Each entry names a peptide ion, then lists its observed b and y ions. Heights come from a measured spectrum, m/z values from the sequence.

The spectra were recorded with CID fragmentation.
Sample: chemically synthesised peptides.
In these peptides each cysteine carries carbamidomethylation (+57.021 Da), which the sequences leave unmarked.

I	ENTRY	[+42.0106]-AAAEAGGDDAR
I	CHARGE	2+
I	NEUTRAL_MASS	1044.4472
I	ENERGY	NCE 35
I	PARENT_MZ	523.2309
#m/z, Rel. Int., ion
871.343, 12, b10
861.370, 2, y9
800.306, 5, b9
790.333, 21, y8
685.279, 5, b8
661.290, 48, y7
590.253, 100, y6
570.252, 11, b7
533.231, 40, y5
513.230, 44, b6
476.210, 10, y4
466.707, 21, y10(2+)
456.209, 62, b5
431.188, 8, y9(2+)
395.670, 2, y8(2+)
385.172, 35, b4
361.183, 6, y3
256.129, 16, b3
246.156, 4, y2
185.092, 5, b2
175.119, 4, y1
END

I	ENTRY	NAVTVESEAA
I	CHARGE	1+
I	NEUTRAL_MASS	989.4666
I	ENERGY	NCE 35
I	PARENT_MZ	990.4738
#m/z, Rel. Int., ion
901.426, 100, b9
830.389, 38, b8
805.394, 3, y8
706.325, 6, y7
701.346, 9, b7
614.314, 10, b6
605.278, 2, y6
506.209, 2, y5
485.272, 4, b5
END

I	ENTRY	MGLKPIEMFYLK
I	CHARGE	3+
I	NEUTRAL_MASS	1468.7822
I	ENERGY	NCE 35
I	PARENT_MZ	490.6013
#m/z, Rel. Int., ion
1040.548, 3, y8
830.412, 3, y6
769.428, 8, b7
701.369, 13, y5
669.878, 100, y11(2+)
641.367, 11, y10(2+)
640.385, 3, b6
584.825, 3, y9(2+)
570.329, 10, y4
450.738, 2, b8(2+)
423.260, 4, y3
385.217, 7, b7(2+)
351.188, 5, y5(2+)
320.696, 2, b6(2+)
285.668, 2, y4(2+)
260.197, 1, y2
189.069, 2, b2
END

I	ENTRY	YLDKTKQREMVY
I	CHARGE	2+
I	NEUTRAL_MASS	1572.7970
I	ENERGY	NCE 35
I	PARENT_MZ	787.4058
#m/z, Rel. Int., ion
1297.657, 3, y10
1293.662, 1, b10
1182.630, 2, y9
1162.621, 1, b9
1054.535, 15, y8
1033.579, 2, b8
953.487, 11, y7
877.478, 2, b7
825.392, 8, y6
749.419, 3, b6
705.874, 9, y11(2+)
697.334, 100, y5
649.332, 17, y10(2+)
647.335, 22, b10(2+)
621.324, 6, b5
591.819, 18, y9(2+)
581.814, 4, b9(2+)
520.277, 4, b4
392.182, 4, b3
277.155, 2, b2
END

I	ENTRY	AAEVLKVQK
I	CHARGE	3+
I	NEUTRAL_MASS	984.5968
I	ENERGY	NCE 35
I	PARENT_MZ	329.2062
#m/z, Rel. Int., ion
615.419, 2, y5
502.335, 1, y4
484.277, 1, b5
457.787, 58, y8(2+)
422.269, 100, y7(2+)
374.240, 3, y3
371.193, 2, b4
357.747, 14, y6(2+)
308.213, 6, y5(2+)
306.689, 1, b6(2+)
272.124, 2, b3
251.671, 2, y4(2+)
147.113, 2, y1
143.081, 17, b2
END

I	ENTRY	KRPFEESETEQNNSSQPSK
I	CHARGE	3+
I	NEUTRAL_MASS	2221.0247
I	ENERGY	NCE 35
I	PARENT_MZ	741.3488
#m/z, Rel. Int., ion
1361.633, 3, b11
1233.575, 3, b10
1219.555, 5, y11
1118.507, 9, y10
1104.532, 2, b9
1047.472, 7, y18(2+)
1038.467, 15, b18(2+)
1003.484, 9, b8
994.951, 5, b17(2+)
989.465, 18, y9
969.422, 5, y17(2+)
946.424, 100, b16(2+)
920.895, 3, y16(2+)
882.395, 7, b15(2+)
874.442, 5, b7
861.406, 23, y8
847.361, 1, y15(2+)
838.879, 8, b14(2+)
795.363, 13, b13(2+)
787.410, 6, b6
747.363, 3, y7
718.318, 12, y13(2+)
681.320, 26, b11(2+)
674.802, 3, y12(2+)
658.367, 5, b5
633.320, 22, y6
617.291, 20, b10(2+)
610.281, 2, y11(2+)
559.757, 1, y10(2+)
552.770, 8, b9(2+)
546.288, 8, y5
529.325, 2, b4
502.246, 9, b8(2+)
495.236, 5, y9(2+)
459.256, 2, y4
437.725, 3, b7(2+)
431.207, 1, y8(2+)
394.208, 3, b6(2+)
331.198, 48, y3
285.203, 2, b2
234.145, 2, y2
END

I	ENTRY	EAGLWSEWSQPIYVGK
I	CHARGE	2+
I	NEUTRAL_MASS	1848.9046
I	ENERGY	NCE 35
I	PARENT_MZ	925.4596
#m/z, Rel. Int., ion
1703.806, 2, b15
1649.832, 1, y14
1646.785, 22, b14
1547.717, 15, b13
1479.727, 19, y12
1384.653, 15, b12
1293.647, 49, y11
1206.615, 16, y10
1174.516, 34, b10
1077.573, 40, y9
1046.458, 9, b9
959.426, 13, b8
891.493, 39, y8
860.938, 3, y15(2+)
825.420, 5, y14(2+)
804.461, 19, y7
796.909, 3, y13(2+)
773.346, 10, b7
740.367, 8, y12(2+)
676.403, 100, y6
644.304, 4, b6
579.350, 2, y5
557.272, 10, b5
539.290, 22, y9(2+)
466.266, 25, y4
371.193, 3, b4
303.203, 13, y3
END

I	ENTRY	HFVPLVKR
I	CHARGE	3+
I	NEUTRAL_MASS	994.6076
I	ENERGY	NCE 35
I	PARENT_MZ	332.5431
#m/z, Rel. Int., ion
612.419, 28, y5
594.340, 16, b5
515.366, 21, y4
481.256, 20, b4
429.782, 42, y7(2+)
402.282, 63, y3
384.203, 100, b3
356.247, 26, y6(2+)
347.208, 2, b6(2+)
306.713, 96, y5(2+)
303.214, 44, y2
297.674, 3, b5(2+)
285.135, 27, b2
258.187, 3, y4(2+)
241.132, 27, b4(2+)
201.645, 11, y3(2+)
175.119, 12, y1
143.071, 1, b2(2+)
END

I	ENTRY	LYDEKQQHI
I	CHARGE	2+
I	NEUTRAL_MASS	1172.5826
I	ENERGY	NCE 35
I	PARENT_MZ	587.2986
#m/z, Rel. Int., ion
1060.506, 2, y8
1042.495, 2, b8
905.436, 14, b7
897.442, 42, y7
782.416, 19, y6
777.378, 6, b6
653.373, 16, y5
649.319, 5, b5
530.757, 100, y8(2+)
525.278, 8, y4
521.224, 60, b4
449.225, 34, y7(2+)
397.219, 2, y3
392.182, 22, b3
327.190, 1, y5(2+)
277.155, 12, b2
269.161, 10, y2
END

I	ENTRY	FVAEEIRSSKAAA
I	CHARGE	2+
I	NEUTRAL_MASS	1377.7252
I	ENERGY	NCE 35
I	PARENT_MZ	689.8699
#m/z, Rel. Int., ion
1218.648, 1, b11
1147.611, 13, b10
1132.596, 29, y11
1061.559, 9, y10
1019.516, 21, b9
932.516, 23, y9
845.452, 14, b7
803.473, 16, y8
645.346, 67, b12(2+)
616.336, 11, y12(2+)
609.828, 100, b11(2+)
576.266, 11, b5
574.309, 17, b10(2+)
566.801, 54, y11(2+)
534.288, 5, y6
531.283, 8, y10(2+)
466.745, 2, b8(2+)
447.224, 6, b4
402.240, 1, y8(2+)
360.224, 4, y4
318.181, 4, b3
247.144, 14, b2
232.129, 1, y3
END

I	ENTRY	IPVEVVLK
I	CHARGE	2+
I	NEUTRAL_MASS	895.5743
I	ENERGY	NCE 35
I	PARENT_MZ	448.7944
#m/z, Rel. Int., ion
783.497, 14, y7
686.445, 13, y6
637.392, 2, b6
587.376, 5, y5
458.334, 1, y4
439.255, 4, b4
392.252, 100, y7(2+)
343.726, 2, y6(2+)
211.144, 3, b2
END

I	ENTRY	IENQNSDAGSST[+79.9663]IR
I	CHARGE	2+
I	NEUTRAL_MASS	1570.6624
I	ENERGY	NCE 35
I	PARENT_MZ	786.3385
#m/z, Rel. Int., ion
1397.558, 14, b13
1329.543, 8, y12
1284.474, 2, b12
1215.500, 3, y11
1103.460, 5, b11
1087.442, 48, y10
1016.428, 14, b10
973.399, 49, y9
929.396, 9, b9
886.367, 36, y8
872.374, 18, b8
801.337, 20, b7
771.340, 61, y7
729.796, 8, y13(2+)
700.303, 91, y6
686.310, 11, b6
665.275, 100, y12(2+)
643.281, 27, y5
608.254, 5, y11(2+)
599.278, 36, b5
556.249, 22, y4
485.235, 17, b4
469.217, 13, y3
357.177, 10, b3
288.203, 26, y2
243.134, 14, b2
END

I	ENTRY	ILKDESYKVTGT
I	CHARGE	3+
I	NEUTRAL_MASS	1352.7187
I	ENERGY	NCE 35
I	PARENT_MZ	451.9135
#m/z, Rel. Int., ion
849.435, 3, b7
686.372, 7, b6
668.361, 10, y6
620.825, 45, y11(2+)
617.838, 66, b11(2+)
599.340, 10, b5
589.327, 45, b10(2+)
564.283, 100, y10(2+)
538.803, 7, b9(2+)
505.298, 17, y5
489.269, 7, b8(2+)
470.297, 10, b4
442.722, 55, y8(2+)
425.221, 24, b7(2+)
378.200, 10, y7(2+)
377.203, 7, y4
355.270, 7, b3
343.690, 14, b6(2+)
334.684, 14, y6(2+)
300.174, 3, b5(2+)
227.175, 21, b2
END